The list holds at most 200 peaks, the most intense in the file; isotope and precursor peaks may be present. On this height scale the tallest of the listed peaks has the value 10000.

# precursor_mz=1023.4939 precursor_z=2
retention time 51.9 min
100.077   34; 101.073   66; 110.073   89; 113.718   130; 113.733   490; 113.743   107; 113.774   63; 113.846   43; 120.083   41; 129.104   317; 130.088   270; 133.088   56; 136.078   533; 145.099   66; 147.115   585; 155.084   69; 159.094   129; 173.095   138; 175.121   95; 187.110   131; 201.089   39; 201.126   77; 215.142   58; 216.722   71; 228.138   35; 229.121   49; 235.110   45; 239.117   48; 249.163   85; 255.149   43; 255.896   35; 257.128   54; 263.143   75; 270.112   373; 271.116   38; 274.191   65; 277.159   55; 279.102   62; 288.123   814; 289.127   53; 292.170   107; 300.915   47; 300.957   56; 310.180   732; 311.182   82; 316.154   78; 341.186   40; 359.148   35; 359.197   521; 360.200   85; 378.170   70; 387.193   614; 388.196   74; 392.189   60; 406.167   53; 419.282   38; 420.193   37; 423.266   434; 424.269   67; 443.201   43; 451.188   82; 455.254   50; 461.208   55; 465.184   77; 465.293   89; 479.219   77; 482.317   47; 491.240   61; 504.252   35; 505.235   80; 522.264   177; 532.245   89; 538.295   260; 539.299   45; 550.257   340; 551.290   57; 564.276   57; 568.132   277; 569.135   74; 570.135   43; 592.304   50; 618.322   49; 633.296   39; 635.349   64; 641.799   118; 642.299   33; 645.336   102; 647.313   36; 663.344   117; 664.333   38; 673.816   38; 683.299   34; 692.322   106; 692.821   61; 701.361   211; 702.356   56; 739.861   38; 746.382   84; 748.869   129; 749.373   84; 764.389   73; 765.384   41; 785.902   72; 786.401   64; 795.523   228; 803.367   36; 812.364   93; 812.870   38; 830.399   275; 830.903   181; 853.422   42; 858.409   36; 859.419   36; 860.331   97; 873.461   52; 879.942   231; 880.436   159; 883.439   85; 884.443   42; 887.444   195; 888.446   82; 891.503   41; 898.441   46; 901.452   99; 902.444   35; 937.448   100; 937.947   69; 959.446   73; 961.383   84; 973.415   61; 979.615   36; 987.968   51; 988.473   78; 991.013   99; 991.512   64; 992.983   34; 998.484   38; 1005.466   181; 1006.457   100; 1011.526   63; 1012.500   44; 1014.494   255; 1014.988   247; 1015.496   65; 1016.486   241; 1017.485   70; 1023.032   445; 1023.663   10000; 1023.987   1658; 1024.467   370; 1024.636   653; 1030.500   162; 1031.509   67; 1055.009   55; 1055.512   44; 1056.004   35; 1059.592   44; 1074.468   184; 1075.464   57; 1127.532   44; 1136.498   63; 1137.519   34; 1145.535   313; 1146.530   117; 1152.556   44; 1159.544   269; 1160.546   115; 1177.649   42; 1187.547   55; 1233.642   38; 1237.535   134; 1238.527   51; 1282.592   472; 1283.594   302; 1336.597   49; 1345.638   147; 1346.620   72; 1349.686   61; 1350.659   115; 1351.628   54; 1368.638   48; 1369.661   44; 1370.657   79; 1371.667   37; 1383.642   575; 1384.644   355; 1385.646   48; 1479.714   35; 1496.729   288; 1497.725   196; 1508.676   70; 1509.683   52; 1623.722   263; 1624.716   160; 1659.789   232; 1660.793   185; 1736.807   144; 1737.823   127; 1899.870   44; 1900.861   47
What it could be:
  ATDVYLTHEEWYDLYK (confidence 99%)
Error: +15.4 ppm | Intensity explained: 45% | Bond coverage: 15 of 15 | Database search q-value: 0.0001 | Source protein: Aldo/keto reductase (CNY62_04575, A0A1D2KM98) | Protein positions: 282-297 | Taxon: Brochothrix thermosphacta | Precursor neutral mass: 2044.973 Da | Residues the ladder does not order: none
Fragment matches:
mz,ion
147.115,y1
310.180,y2
423.266,y3
538.295,y4
701.361,y5
887.444,y6
1016.486,y7
1145.535,y8
1282.592,y9
641.799,y9^2+
1383.642,y10
692.322,y10^2+
1496.729,y11
748.869,y11^2+
1659.789,y12
830.399,y12^2+
879.942,y13^2+
937.448,y14^2+
987.968,y15^2+
173.095,b2
288.123,b3
387.193,b4
550.257,b5
663.344,b6
764.389,b7
901.452,b8
1030.500,b9
1159.544,b10
1623.722,b13
812.364,b13^2+
1736.807,b14
1899.870,b15
129.104,y1-18
130.088,y1-17
292.170,y2-18
998.484,y7-18
739.861,y11-18^2+
155.084,b2-18
270.112,b3-18
532.245,b5-18
645.336,b6-18
746.382,b7-18
883.439,b8-18
145.099,a2
359.197,a4
522.264,a5
635.349,a6
873.461,a8
1014.494,prec-18^2+
201.126,internal-DL-28
215.142,internal-LT
229.121,internal-DL
239.117,internal-TH
249.163,internal-YL-28
263.143,internal-VY
277.159,internal-YL
279.102,internal-YD
316.154,internal-TDV
378.170,internal-DVY
392.189,internal-YDL
465.184,internal-WYD
479.219,internal-TDVY
110.073,Imm-H
136.078,Imm-Y
159.094,Imm-W
271.116,b3-18 M+1
289.127,b3 M+1
311.182,y2 M+1
360.200,a4 M+1
388.196,b4 M+1
424.269,y3 M+1
539.299,y4 M+1
642.299,y9^2+ M+1
692.821,y10^2+ M+1
749.373,y11^2+ M+1
812.870,b13^2+ M+1
830.903,y12^2+ M+1
880.436,y13^2+ M+1
884.443,b8-18 M+1
888.446,y6 M+1
937.947,y14^2+ M+1
988.473,y15^2+ M+1
1014.988,prec-18^2+ M+1
1015.496,prec-18^2+ M+2
1017.485,y7 M+1
1031.509,b9 M+1
1146.530,y8 M+1
1160.546,b10 M+1
1283.594,y9 M+1
1384.644,y10 M+1
1385.646,y10 M+2
1497.725,y11 M+1
1624.716,b13 M+1
1660.793,y12 M+1
1737.823,b14 M+1
1900.861,b15 M+1

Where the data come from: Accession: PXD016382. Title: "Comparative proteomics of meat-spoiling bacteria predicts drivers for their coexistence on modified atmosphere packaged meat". Cells lysed in 8 M urea by bead beating, reduced (DTT), alkylated (chloroacetamide), trypsin digested, desalted; nanoLC C18 50 min gradient on Q Exactive HF-X, DDA, HCD, positive mode, label-free quantification. Experimental condition: material: bacterial cells; medium: meat simulation medium; time: exponential growth phase. Digestion: trypsin. Instrument: Q Exactive HF-X (fragmentation by HCD).